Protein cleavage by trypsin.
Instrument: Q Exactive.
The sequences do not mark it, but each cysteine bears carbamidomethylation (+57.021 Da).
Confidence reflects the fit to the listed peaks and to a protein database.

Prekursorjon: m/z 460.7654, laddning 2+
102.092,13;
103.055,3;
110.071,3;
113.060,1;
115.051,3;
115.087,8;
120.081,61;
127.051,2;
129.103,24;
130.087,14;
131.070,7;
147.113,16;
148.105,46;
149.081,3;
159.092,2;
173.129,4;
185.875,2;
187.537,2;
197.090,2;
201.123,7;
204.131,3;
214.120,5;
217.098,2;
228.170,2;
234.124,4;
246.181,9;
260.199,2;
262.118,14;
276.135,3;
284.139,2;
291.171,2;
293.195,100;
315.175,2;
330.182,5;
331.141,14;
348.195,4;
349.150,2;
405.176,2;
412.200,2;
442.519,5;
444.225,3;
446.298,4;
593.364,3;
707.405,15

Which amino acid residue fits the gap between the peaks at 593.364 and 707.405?
Gap of 114.041 observed, consistent with residue mass 114.043 for asparagine (N).

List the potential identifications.
GGVNFSLVK
Probability correct: 99%

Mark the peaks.
ion	m/z
y1	147.113
y2	246.181
y4	446.298
y5	593.364
y6	707.405
b2	115.051
b3	214.120
y1-H2O	129.103
y1-NH3	130.087
y2-H2O	228.170
FSL-H2O internal	330.182
NFS-H2O internal	331.141
FSL internal	348.195
NFS internal	349.150
Imm-F	120.081

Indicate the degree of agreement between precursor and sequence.
Expected m/z 460.7636; deviation +3.8 ppm.

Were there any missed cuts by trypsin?
No.